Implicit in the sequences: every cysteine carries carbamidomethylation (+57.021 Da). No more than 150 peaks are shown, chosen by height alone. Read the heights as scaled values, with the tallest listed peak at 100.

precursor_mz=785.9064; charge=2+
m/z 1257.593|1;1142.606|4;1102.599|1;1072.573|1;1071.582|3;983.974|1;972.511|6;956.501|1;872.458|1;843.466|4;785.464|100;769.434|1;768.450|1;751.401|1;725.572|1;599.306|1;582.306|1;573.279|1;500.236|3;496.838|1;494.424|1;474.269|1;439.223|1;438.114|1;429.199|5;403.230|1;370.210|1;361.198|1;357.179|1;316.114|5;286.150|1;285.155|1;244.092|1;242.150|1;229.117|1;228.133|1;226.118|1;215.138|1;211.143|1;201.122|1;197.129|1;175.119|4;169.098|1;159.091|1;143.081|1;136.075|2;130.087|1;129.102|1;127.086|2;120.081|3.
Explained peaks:
y1 +R 175.119
y3 +ID 403.230
y4 +A 474.269
y8 843.466
y9 +E 972.511
y10 +V 1071.582
y11 +A 1142.606
b3 +[Formyl]-TDA 316.114
b4 +L 429.199
b5 +A 500.236
b6 +V 599.306
int. AA 143.081
int. VE-CO 201.122
int. VE 229.117
int. LQ 242.150
int. AVEG 357.179
int. GLQA 370.210
Ranking:
1. [Formyl]-TDALAVEGLQAAIDR (prob. 85%)
2. other (prob. 15%)
Elemental formula: C66H111N19O25; Monoisotopic mass: 1569.7999 Da; Explained intensity: 24%; Bonds covered: 8 of 14; Precursor neutral mass: 1569.798 Da; Order not shown by the fragments: T1-A3, G8-A11, I13-D14

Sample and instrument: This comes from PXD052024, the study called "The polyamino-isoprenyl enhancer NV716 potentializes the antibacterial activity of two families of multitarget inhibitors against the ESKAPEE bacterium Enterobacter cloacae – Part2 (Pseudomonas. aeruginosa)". Source species: Pseudomonas aeruginosa BWHPSA046. The proteins had been digested by trypsin. Instrument of acquisition: Q Exactive Plus. Processing: isotope clusters collapsed and converted to charge 1; other peaks left as measured.